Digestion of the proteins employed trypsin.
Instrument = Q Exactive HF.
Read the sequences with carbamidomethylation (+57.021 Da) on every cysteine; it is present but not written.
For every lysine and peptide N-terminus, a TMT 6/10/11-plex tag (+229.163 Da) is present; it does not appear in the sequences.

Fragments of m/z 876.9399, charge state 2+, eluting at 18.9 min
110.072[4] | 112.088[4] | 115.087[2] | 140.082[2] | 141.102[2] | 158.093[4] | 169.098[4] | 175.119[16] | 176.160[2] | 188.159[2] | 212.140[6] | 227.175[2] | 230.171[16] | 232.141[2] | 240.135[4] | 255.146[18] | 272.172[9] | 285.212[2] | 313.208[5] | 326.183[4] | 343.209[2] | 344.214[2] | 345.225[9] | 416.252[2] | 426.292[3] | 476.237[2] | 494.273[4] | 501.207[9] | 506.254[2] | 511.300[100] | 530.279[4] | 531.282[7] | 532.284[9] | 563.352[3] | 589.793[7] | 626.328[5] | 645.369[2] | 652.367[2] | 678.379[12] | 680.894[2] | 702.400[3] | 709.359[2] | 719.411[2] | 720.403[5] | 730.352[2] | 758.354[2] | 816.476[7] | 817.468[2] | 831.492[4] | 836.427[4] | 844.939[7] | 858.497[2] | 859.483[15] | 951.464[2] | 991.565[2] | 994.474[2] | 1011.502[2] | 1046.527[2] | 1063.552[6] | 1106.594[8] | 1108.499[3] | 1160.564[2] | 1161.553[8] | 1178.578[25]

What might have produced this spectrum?
M[+15.9949]LHDNRDDPAAPR
Match confidence: very strong

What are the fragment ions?
y1 at 175.12 | y2 at 272.17 | y3 at 343.21 | y5 at 511.30 | y6 at 626.33 | y9 at 1011.50 | y9++ at 506.25 | y1-NH3 at 158.09 | y2-NH3 at 255.15 | y3-NH3 at 326.18 | y5-NH3 at 494.27 | y9-NH3 at 994.47 | b2-CH4SO at 426.29 | b3-CH4SO at 563.35 | b4-CH4SO at 678.38 | b7-CH4SO at 1063.55 | b8-CH4SO at 1178.58 | precursor-CH4SO++ at 844.94 | internal-PA-CO at 141.10 | internal-PA at 169.10 | internal-PAA at 240.14 | internal-DNRD at 501.21 | imm(H) at 110.07 | imm(R-NH3) at 112.09 | tag ion at 230.17